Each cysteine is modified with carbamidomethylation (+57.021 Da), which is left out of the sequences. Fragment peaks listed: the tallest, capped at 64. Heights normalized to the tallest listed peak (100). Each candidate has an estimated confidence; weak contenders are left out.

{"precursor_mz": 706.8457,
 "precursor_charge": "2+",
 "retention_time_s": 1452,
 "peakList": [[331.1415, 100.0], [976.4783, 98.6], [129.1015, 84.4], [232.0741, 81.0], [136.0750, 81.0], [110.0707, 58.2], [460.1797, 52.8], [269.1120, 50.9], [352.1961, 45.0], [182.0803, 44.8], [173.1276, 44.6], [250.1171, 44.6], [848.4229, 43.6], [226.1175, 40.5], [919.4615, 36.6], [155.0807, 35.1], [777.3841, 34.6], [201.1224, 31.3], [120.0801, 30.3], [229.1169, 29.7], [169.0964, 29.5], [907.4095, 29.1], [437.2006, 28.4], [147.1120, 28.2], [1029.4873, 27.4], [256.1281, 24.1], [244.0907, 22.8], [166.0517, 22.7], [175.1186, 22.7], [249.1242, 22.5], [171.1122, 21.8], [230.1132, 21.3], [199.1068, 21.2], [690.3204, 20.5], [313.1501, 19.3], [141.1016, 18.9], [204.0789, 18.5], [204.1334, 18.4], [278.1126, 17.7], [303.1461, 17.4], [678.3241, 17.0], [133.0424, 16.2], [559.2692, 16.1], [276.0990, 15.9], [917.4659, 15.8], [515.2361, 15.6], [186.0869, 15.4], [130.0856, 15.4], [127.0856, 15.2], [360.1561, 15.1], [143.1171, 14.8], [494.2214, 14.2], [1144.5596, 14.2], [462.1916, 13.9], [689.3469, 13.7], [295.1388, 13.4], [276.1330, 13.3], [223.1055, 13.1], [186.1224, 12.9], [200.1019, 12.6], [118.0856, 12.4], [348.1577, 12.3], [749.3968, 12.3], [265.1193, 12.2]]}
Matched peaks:
182.08 → y1
269.11 → y2
437.20 → y4
494.22 → y5
352.20 → b3
777.38 → b7
848.42 → b8
919.46 → b9
976.48 → b10
1144.56 → b12
200.10 → AAG internal
226.12 → AGP internal
256.13 → PAS internal
313.15 → GPAS internal
110.07 → immonium H
136.08 → immonium Y
Candidate peptides:
1) TLHPDNVAAGPASY (confidence 99%)
Precursor error: +2.6 ppm
Explained intensity: 35%
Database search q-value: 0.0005
Cleavage: one end was not made by the enzyme
Order not fixed by the main ion series: T1-H3, P4-V7, P11-A12

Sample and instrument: Experimental condition: organism: human gut metagenome; material: feces (ex vivo cultured gut microbiota). The digest was prepared with trypsin. The peptide ions were fragmented by HCD; the mass spectrometer was Orbitrap Exploris 480.